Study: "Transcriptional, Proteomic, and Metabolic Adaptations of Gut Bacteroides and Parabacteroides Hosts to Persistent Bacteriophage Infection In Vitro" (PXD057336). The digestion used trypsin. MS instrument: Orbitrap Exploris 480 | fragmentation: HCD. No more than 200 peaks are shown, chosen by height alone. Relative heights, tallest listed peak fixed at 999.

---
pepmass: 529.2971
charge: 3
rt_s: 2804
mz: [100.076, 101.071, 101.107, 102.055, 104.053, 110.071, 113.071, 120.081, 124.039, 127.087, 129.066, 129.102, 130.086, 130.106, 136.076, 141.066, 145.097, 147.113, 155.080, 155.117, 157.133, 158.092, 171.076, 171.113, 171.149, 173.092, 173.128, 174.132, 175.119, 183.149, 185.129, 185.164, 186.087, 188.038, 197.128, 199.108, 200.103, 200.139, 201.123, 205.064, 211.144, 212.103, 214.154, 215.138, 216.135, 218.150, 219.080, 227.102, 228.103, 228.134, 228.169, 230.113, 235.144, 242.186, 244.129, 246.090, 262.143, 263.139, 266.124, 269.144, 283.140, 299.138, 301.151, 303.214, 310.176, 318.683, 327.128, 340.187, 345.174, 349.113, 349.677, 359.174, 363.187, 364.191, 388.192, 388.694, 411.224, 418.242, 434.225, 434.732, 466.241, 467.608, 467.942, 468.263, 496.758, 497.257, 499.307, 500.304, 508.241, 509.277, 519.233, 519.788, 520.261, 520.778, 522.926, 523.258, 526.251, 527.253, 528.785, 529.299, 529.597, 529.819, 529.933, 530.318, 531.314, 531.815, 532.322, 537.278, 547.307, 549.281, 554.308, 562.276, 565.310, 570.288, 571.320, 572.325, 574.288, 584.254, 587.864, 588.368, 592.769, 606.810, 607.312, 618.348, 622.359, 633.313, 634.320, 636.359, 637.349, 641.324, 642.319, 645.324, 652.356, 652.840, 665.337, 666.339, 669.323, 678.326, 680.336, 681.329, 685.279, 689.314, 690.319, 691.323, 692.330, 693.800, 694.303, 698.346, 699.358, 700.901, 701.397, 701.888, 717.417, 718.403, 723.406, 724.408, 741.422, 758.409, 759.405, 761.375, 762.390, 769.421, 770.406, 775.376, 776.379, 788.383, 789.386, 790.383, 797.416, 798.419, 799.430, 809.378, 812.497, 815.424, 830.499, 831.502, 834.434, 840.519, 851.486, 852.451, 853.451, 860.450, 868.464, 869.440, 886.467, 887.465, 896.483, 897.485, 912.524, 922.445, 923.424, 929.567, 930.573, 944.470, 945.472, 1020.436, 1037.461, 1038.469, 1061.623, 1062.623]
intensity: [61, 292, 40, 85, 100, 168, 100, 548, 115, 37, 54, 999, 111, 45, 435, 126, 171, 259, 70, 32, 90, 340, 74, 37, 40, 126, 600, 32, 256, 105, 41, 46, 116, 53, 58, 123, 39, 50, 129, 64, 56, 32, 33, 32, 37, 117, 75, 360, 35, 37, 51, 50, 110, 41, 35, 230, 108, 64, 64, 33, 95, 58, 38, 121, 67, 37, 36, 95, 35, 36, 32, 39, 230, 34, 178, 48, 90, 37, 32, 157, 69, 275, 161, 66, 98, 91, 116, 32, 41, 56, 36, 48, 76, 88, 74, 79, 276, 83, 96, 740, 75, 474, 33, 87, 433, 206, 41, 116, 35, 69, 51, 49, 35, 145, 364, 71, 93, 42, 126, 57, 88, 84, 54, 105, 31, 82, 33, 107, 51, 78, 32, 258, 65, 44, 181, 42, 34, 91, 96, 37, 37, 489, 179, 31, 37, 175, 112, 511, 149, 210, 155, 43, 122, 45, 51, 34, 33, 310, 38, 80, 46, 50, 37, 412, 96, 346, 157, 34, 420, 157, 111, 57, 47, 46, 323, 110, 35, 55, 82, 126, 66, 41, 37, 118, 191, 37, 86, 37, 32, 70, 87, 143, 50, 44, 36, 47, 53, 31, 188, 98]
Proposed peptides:
  NAPEIPISKHPNIR [90%]
Mods: none
Elemental formula: C70H116N22O20
Monoisotopic mass: 1584.8736 Da
Backbone bonds with an ion: 6 of 13
Precursor neutral mass: 1584.869 Da
Stretches of unproven order: N1-A2, E4-I5, P6-I7, S8-K9, H10-I13
Assignments: immonium K = 101.107; immonium E = 102.055; immonium H = 110.071; a2 = 158.092; y1 = 175.119; b2 = 186.087; b3 = 283.140; y5++ = 318.683; y12+++ = 467.608; y12+++ isotope = 467.942; b5-NH3 = 508.241; precursor+++ = 529.299; y9++ = 531.314; y9++ isotope = 531.815; y9++ 2nd isotope = 532.322; y5 = 636.359; y12++ = 700.901; y12++ isotope = 701.397; y7 = 851.486; y9 = 1061.623; y9 isotope = 1062.623
Another precursor seems to contribute: KPTDGAAGVVYYTDK [z=3] - y1 = 147.113; y3 = 363.187; y4 = 526.251; b6 = 570.288; b7 = 641.324; y5 = 689.314; b8 = 698.346; y6 = 788.383; b9 = 797.416; b10 = 896.483; y8 = 944.470